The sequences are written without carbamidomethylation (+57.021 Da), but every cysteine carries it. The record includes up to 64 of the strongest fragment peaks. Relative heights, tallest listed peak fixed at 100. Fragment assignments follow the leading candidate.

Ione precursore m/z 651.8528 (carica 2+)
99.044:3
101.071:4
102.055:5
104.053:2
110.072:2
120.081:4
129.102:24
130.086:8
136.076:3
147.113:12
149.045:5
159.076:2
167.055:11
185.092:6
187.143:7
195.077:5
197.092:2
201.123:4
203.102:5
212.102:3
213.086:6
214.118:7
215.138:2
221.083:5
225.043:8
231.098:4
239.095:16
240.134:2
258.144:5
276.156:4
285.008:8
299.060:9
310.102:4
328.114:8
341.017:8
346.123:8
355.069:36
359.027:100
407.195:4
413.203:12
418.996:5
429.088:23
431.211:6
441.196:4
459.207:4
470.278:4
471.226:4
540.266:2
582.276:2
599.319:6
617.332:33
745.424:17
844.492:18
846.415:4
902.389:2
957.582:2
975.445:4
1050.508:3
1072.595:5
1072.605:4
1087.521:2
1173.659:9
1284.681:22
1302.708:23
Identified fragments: a(1)+ 102.055, M immonium 104.053, y(1)-H2O+ 129.102, y(1)-NH3+ 130.086, y(1)+ 147.113, a(2)+ 203.102, b(2)-H2O+ 213.086, b(2)+ 231.098, y(2)-H2O+ 258.144, y(2)+ 276.156, b(3)-H2O+ 328.114, b(3)+ 346.123, y(3)+ 407.195, a(4)+ 431.211, b(4)-H2O+ 441.196, b(4)+ 459.207, int KPLM 470.278, int PLME 471.226, b(5)-H2O+ 540.266, y(5)-H2O+ 599.319, y(5)+ 617.332, y(6)+ 745.424, y(7)+ 844.492, y(8)+ 957.582, y(9)+ 1072.605, y(10)+ 1173.659
What it could be:
  ETDIVKPLMEK 0.99
Modifications: none | Calculated mass: 1301.6901 Da | Explained intensity: 36% | Precursor neutral mass: 1301.691 Da

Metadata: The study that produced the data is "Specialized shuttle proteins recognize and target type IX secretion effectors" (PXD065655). Sample species: Flavobacterium johnsoniae. Experimental condition: strain: CJ1827 (streptomycin-resistant derivative of ATCC 17061); material: cell lysate; medium: Casitone Yeast Extract (CYE); extract: anti-GFP co-immunoprecipitation after DSSO cross-linking. Protease: trypsin. The peptides were measured on Q Exactive Plus. Note that fragments of known charge are reported as if singly charged.